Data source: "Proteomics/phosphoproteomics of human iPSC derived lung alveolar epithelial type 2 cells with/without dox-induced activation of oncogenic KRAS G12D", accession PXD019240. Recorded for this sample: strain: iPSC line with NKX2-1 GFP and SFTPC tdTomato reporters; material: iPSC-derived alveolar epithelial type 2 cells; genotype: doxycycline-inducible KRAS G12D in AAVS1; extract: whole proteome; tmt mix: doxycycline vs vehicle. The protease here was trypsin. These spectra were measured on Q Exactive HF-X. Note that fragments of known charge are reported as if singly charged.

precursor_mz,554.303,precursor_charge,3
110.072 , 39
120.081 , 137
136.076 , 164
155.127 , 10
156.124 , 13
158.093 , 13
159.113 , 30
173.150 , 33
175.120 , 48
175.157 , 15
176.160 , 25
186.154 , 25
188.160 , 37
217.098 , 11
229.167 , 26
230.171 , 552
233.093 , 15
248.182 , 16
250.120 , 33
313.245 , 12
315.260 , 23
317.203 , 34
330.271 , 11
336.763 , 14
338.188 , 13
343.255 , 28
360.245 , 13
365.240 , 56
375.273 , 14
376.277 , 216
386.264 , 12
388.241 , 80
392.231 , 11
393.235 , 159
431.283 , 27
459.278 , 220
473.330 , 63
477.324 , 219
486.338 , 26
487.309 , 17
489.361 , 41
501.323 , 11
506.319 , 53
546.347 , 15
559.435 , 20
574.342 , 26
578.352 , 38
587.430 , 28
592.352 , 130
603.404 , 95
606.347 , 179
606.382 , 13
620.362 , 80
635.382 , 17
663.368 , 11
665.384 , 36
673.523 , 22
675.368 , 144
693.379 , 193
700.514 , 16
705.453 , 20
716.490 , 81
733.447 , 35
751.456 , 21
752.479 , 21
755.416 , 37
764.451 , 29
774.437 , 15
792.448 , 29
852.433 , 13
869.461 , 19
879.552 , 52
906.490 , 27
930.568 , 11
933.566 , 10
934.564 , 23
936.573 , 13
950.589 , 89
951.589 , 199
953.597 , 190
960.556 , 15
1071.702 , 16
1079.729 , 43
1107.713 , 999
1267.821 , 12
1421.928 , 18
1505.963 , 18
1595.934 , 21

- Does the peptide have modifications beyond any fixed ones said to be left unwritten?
  Yes, namely a TMT 6/10/11-plex tag on the N-terminus and a TMT 6/10/11-plex tag on K11.

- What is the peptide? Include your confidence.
  [TMT6plex]-SAAFSVNYDTK[TMT6plex]
Est. probability: 0.99
Other candidates: none close

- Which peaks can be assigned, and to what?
  376.277 y1+ | 477.324 y2+ | 592.352 y3+ | 755.416 y4+ | 869.461 y5+ | 317.203 b1+ | 388.241 b2+ | 459.278 b3+ | 606.347 b4+ | 693.379 b5+ | 792.448 b6+ | 906.490 b7+ | 574.342 y3-H2O+ | 852.433 y5-NH3+ | 675.368 b5-H2O+ | 774.437 b6-H2O+ | 360.245 a2+ | 431.283 a3+ | 578.352 a4+ | 665.384 a5+ | 764.451 a6+ | 120.081 imm. F | 136.076 imm. Y | 230.171 cleaved tag

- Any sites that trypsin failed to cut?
  No missed sites.